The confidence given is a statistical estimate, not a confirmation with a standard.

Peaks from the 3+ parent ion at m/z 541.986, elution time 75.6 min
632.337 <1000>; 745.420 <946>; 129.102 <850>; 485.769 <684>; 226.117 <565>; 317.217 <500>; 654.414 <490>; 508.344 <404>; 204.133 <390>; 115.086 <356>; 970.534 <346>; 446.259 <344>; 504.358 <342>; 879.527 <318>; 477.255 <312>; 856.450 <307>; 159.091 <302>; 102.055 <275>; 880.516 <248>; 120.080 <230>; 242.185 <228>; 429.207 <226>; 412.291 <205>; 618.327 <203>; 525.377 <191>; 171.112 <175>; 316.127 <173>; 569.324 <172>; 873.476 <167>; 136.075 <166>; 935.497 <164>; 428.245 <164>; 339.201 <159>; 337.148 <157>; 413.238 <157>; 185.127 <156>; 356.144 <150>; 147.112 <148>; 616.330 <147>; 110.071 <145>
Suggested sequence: LKVALEPQLWELGK
Confidence in the match: 99%
Protein: Lysophospholipid acyltransferase LPCAT4 (LPCAT4, Q643R3) | Residues: 318-331 | Organism: Homo sapiens | Neutral mass: 1622.936 Da
Explained peaks: {"imm(E)": 102.055, "y1-H2O": 129.102, "y1": 147.112, "imm(W)": 159.091, "int. VA": 171.112, "int. AL": 185.127, "y2": 204.133, "int. PQ": 226.117, "b2": 242.185, "int. WE": 316.127, "y3": 317.217, "int. PQL": 339.201, "b4": 412.291, "int. VALE": 413.238, "y4-H2O": 428.245, "y4": 446.259, "y8-NH3²⁺": 477.255, "y8²⁺": 485.769, "b5-NH3": 508.344, "b5": 525.377, "y5": 632.337, "b6": 654.414, "y6": 745.420, "y7-NH3": 856.450, "y7": 873.476, "b8": 879.527, "y8": 970.534}

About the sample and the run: The biological material was derived from Homo sapiens. Conditions of this sample: extract: whole proteome; method: triplex SILAC (light/medium/heavy), basic reversed-phase fractionation, Q Exactive; silac mix: light lenalidomide 1 uM, medium lenalidomide 10 uM, heavy DMSO; fraction: 20. Proteins were subjected to digestion with trypsin. Precursors were fragmented using HCD.